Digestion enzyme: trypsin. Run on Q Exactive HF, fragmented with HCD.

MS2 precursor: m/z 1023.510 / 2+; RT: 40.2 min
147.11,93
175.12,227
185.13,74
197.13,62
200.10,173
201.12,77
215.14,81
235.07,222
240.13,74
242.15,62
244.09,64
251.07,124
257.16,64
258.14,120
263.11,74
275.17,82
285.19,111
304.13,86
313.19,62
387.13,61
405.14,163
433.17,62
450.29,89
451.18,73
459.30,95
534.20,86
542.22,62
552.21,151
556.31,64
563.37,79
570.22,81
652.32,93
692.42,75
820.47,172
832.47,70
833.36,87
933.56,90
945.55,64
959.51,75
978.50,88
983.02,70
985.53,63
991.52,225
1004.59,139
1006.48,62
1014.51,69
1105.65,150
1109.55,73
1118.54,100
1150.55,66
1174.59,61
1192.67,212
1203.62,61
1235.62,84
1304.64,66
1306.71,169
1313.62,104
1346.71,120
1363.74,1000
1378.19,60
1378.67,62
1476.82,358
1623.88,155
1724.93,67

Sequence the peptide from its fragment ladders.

The precursor has m/z 1023.510 and charge 2+, which gives a neutral mass of 2045.005 Da.

y-ion series, C-terminus onward, starting at 19.018 (water plus a proton):
y1 175.12: +156.10 = R
y3 450.29: +275.17 = a gap consistent with F + K
y4 563.37: +113.08 = L/I
y5 692.42: +129.05 = E
y6 820.47: +128.05 = Q
y7 933.56: +113.09 = L/I
y8 1004.59: +71.03 = A
y9 1105.65: +101.06 = T
y10 1192.67: +87.02 = S
y11 1306.71: +114.04 = N
y12 1363.74: +57.03 = G
y13 1476.82: +113.08 = L/I
y14 1623.88: +147.06 = F
y15 1724.93: +101.05 = T
The last y ion falls 321.08 short of MH+, which corresponds to residues left unassigned

b series, N-terminal residue first, counted from a proton (1.007):
b2 235.07: +234.06 = a gap consistent with C + M, or M(+15.99) + S
b? 570.22: +335.15 = residues left unassigned

Across the two ladders, b 235.07 to the complement of y 1724.93: 87.02 = S

So far the sequence reads <234.06>STFLGNSTALQEL<275.17>R, with masses in place of the unread parts. I and L are not distinguished.

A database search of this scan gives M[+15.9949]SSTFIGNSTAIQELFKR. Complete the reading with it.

234.06 = M[+15.9949]S (calculated 234.067)
275.17 = FK (calculated 275.163)
Calculated mass 2045.025 Da; observed 2045.005 Da.

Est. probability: 90%
Marked peaks:
mz,ion
175.12,y1
450.29,y3
563.37,y4
692.42,y5
820.47,y6
933.56,y7
1004.59,y8
1105.65,y9
1192.67,y10
1306.71,y11
1363.74,y12
1476.82,y13
1623.88,y14
1724.93,y15
235.07,b2
570.22,b5
1346.71,y12-NH3
405.14,b4-H2O
552.21,b5-H2O
991.52,p-CH4SO^2+
1014.51,p-H2O^2+
185.13,int. AI
242.15,int. IQ
313.19,int. AIQ